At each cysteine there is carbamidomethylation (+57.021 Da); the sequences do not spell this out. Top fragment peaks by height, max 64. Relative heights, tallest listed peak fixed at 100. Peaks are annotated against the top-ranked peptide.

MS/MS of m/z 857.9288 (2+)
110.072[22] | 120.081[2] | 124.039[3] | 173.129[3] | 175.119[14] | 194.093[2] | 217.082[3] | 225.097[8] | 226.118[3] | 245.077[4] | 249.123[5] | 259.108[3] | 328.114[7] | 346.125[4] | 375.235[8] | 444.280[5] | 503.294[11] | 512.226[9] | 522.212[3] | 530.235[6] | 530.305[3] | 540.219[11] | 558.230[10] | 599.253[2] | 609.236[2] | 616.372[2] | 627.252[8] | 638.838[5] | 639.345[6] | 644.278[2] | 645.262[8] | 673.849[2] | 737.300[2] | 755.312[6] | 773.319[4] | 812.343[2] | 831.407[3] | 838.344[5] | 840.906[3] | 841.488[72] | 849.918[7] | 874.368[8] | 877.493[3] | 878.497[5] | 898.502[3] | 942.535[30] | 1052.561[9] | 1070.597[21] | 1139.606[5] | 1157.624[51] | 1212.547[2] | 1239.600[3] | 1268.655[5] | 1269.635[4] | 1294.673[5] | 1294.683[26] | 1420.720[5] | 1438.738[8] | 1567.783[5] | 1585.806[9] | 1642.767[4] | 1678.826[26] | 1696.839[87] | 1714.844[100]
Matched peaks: 175.119 (y1 +R); 375.235 (y3 +SI); 503.294 (y4 +Q); 616.372 (y5 +I); 841.488 (y7 +PQ); 942.535 (y8 +T); 1070.597 (y9 +Q); 1157.624 (y10 +S); 1294.683 (y11 +H); 1438.738 (y13 +GS); 1585.806 (y14 +F); 558.230 (b5); 645.262 (b6 +S); 773.319 (b7 +Q); 874.368 (b8 +T); 1139.606 (y10-H2O); 638.838 (y11-H2O(2+)); 1420.720 (y13-H2O); 1567.783 (y14-H2O); 259.108 (b2-H2O); 540.219 (b5-H2O); 627.252 (b6-H2O); 755.312 (b7-H2O); 249.123 (a2); 530.235 (a5); 1714.844 (prec); 225.097 (internal SH); 226.118 (internal PQ); 110.072 (imm(H)); 120.081 (imm(F)); 639.345 (y11-H2O(2+) iso1)
Rank 1: EFGSHSQTPQIQSIR
Confidence: 99%
Next best: none
Monoisotopic mass: 1713.8434 Da; Precursor error: -0.2 ppm; Share of listed intensity explained: 67%; Protein match: Beta-crystallin A4 (cryba4, Q52JI7); Position in protein: 178-192; Taxon: Danio rerio; Observed mass: 1713.843 Da; Order not fixed by the main ion series: G3-S4, P9-Q10, S13-I14

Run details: The biological material was derived from Danio rerio. Sample details: material: larval heads. Digestion enzyme: trypsin. Instrument | Q Exactive. Note that fragments of known charge are reported as if singly charged.